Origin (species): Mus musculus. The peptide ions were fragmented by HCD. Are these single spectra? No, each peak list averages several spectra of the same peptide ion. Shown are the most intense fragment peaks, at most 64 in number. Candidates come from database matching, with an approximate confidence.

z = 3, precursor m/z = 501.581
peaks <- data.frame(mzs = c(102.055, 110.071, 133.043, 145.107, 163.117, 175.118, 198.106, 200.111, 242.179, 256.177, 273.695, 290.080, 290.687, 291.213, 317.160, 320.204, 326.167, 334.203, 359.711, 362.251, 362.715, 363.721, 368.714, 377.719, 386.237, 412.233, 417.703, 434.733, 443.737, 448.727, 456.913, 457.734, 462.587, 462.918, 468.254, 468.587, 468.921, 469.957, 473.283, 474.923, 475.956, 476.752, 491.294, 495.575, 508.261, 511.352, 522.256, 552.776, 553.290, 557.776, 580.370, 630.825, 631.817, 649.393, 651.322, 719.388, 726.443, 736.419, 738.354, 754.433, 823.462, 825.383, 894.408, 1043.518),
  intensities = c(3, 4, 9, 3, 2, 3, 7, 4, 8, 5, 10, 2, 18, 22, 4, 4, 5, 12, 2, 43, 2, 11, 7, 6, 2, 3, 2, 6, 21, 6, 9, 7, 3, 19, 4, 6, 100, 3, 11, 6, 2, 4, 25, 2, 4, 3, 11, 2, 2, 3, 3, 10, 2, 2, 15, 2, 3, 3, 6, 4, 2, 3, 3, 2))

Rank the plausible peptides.
[iTRAQ4plex]-RPLS[Phospho]SSC[Carbamidomethyl]EAK[iTRAQ4plex] 98%

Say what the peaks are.
102.055: imm(E), 133.043: imm(C(cam)), 145.107: cleaved tag, 256.177: b_3(2+), 290.080: C[Carbamidomethyl]E internal, 290.687: b_4-H3PO4(2+), 291.213: y_1, 317.160: y_4-H2O(2+), 326.167: y_4(2+), 334.203: b_5-H3PO4(2+), 362.251: y_2, 377.719: b_6-H3PO4(2+), 417.703: b_6-H2O(2+), 457.734: b_7-H3PO4(2+), 468.921: precursor-H3PO4(3+), 473.283: y_3-H2O, 491.294: y_3, 495.575: precursor-H2O(3+), 511.352: b_3, 522.256: b_8-H3PO4(2+), 552.776: y_9-H3PO4(2+), 557.776: b_9-H3PO4(2+), 580.370: b_4-H3PO4, 651.322: y_4, 738.354: y_5, 754.433: b_6-H3PO4, 825.383: y_6, 894.408: y_7-H3PO4, 1043.518: b_8-H3PO4

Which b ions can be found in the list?
b3.

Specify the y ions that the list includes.
y1, y2, y3, y4, y5 and y6.

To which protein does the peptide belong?
Phosphatase and actin regulator 4 (Phactr4, Q501J7), residues 171 to 180.